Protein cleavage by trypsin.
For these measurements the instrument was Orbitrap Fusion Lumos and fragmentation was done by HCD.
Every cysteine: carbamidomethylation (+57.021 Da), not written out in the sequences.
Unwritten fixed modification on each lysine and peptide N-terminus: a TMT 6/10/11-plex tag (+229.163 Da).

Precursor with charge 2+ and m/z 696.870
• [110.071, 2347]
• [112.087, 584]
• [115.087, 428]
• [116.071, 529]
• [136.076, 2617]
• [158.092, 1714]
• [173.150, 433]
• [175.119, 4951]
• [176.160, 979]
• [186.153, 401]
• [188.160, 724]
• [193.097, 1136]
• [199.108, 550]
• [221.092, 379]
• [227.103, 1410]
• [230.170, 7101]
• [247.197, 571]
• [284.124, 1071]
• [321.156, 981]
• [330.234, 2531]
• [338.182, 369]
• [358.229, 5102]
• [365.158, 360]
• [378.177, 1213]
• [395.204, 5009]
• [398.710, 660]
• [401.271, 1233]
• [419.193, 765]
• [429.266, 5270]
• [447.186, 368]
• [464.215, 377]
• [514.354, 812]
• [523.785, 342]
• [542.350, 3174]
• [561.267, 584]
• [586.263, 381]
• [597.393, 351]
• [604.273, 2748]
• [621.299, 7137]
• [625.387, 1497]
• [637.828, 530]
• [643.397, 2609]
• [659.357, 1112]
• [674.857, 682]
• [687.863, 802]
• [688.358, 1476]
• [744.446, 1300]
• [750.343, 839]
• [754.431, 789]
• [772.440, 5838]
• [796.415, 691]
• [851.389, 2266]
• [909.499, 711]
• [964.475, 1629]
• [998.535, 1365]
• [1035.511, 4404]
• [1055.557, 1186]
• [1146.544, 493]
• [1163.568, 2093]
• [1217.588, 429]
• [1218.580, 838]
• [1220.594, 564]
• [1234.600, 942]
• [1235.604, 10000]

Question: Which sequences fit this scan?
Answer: QAITEPEGYR [99%]

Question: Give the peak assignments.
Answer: 175.12 -> y(1); 338.18 -> y(2); 395.20 -> y(3); 621.30 -> y(5); 750.34 -> y(6); 851.39 -> y(7); 964.48 -> y(8); 1035.51 -> y(9); 358.23 -> b(1); 429.27 -> b(2); 542.35 -> b(3); 643.40 -> b(4); 772.44 -> b(5); 998.54 -> b(7); 1055.56 -> b(8); 158.09 -> y(1)-17; 321.16 -> y(2)-17; 378.18 -> y(3)-17; 604.27 -> y(5)-17; 625.39 -> b(4)-18; 754.43 -> b(5)-18; 330.23 -> a(1); 401.27 -> a(2); 514.35 -> a(3); 744.45 -> a(5); 687.86 -> precursor-18^2; 688.36 -> precursor-17^2; 193.10 -> int(GY-28); 199.11 -> int(EP-28); 221.09 -> int(GY); 227.10 -> int(EP); 284.12 -> int(PEG); 447.19 -> int(PEGY); 112.09 -> imm R-17; 136.08 -> imm Y; 230.17 -> whole tag

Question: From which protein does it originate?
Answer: PDZ/DHR/GLGF (Synpcc7942_1394, Q31NE5), residues 260 to 269.